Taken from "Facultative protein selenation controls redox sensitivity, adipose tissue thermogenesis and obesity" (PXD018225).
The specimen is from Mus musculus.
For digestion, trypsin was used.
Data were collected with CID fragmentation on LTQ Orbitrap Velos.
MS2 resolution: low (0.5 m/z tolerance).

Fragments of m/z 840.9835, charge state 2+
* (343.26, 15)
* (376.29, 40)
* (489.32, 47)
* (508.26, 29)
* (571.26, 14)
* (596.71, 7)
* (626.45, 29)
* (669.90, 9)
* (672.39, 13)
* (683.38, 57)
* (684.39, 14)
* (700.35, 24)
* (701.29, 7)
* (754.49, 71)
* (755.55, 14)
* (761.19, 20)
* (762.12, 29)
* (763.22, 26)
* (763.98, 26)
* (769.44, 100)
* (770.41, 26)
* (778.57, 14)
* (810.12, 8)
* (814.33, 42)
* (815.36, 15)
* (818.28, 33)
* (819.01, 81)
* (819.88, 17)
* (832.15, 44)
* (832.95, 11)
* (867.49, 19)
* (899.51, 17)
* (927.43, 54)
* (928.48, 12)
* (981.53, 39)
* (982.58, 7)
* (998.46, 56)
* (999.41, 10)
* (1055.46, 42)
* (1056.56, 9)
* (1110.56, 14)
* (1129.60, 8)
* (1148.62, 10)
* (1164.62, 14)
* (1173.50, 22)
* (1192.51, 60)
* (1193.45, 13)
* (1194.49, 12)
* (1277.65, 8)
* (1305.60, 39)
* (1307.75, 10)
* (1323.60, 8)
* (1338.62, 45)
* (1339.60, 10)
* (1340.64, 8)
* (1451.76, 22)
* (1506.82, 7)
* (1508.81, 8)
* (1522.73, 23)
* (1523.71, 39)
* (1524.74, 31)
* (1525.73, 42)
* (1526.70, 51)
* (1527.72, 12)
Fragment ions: 343.26: b1, 376.29: y1, 489.32: y2, 571.26: b2, 596.71: b8^2, 626.45: y3, 669.90: y9^2, 672.39: a3, 683.38: y4, 684.39: y4 iso1, 700.35: b3, 701.29: b3 iso1, 754.49: y5, 755.55: y5 iso1, 814.33: b4, 815.36: b4 iso1, 832.15: prec-H2O^2, 867.49: y6, 927.43: b5, 928.48: b5 iso1, 981.53: y7, 982.58: y7 iso1, 998.46: b6, 999.41: b6 iso1, 1055.46: b7, 1056.56: b7 iso1, 1110.56: y8, 1192.51: b8, 1193.45: b8 iso1, 1277.65: a9, 1305.60: b9, 1338.62: y9, 1339.60: y9 iso1
Interpretation: (tmt)-LC(nem)ENIAGHLK(tmt)
Certainty: 99%
PTMs: a TMT 6/10/11-plex tag on the N-terminus, N-ethylmaleimide on C2 and a TMT 6/10/11-plex tag on K10
Formula: C69[13C]8H127N17[15N]2O20S
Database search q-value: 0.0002
Order not shown by the fragments: none